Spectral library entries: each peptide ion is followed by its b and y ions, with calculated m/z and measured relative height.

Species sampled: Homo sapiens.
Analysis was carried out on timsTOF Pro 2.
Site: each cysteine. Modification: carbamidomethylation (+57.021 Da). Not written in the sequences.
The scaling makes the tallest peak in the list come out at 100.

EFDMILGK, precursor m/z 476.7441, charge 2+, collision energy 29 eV
204.134[41] [y2] 317.218[67] [y3] 392.145[37] [b3] 430.302[100] [y4] 561.343[69] [y5]
636.270[29] [b5] 676.370[74] [y6]

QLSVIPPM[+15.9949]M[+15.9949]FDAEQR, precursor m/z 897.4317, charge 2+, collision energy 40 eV
428.250[71] [b4] 503.257[100] [y4] 541.334[97] [b5] 618.284[54] [y5] 912.388[12] [y7]
1253.529[41] [y10] 1465.681[29] [y12]

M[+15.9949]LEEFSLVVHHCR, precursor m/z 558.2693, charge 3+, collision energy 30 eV
354.672[62] [y5^2] 390.169[60] [b3] 404.206[100] [y6^2] 460.748[50] [y7^2] 472.209[59] [y3]
504.264[77] [y8^2] 577.798[76] [y9^2] 609.267[64] [y4] 642.319[73] [y10^2] 706.841[68] [y11^2]
708.336[60] [y5] 753.312[49] [b6] 763.383[90] [y12^2] 807.404[42] [y6] 920.488[65] [y7]

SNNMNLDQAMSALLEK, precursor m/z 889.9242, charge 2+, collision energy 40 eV
276.155[78] [y2] 316.125[77] [b3] 389.239[55] [y3] 447.166[50] [b4] 502.324[100] [y4]
561.209[87] [b5] 660.393[61] [y6] 674.293[44] [b6] 791.433[63] [y7] 862.470[58] [y8]
988.415[66] [b9] 990.529[14] [y9] 1105.556[34] [y10] 1119.456[47] [b10] 1218.640[77] [y11]
1277.525[24] [b12] 1332.683[52] [y12] 1463.723[42] [y13]

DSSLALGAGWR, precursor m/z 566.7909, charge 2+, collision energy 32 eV
418.220[100] [y3] 474.219[61] [b5] 489.257[43] [y4] 659.362[66] [y6] 730.399[95] [y7]
843.484[91] [y8] 930.516[65] [y9]

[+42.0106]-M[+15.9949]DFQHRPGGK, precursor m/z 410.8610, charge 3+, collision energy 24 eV
204.134[88] [y2] 326.188[75] [y6^2] 358.208[98] [y4] 437.187[42] [b6^2] 463.751[100] [y8^2]
514.310[68] [y5] 521.265[96] [y9^2] 651.369[59] [y6] 779.427[49] [y7] 873.367[63] [b6]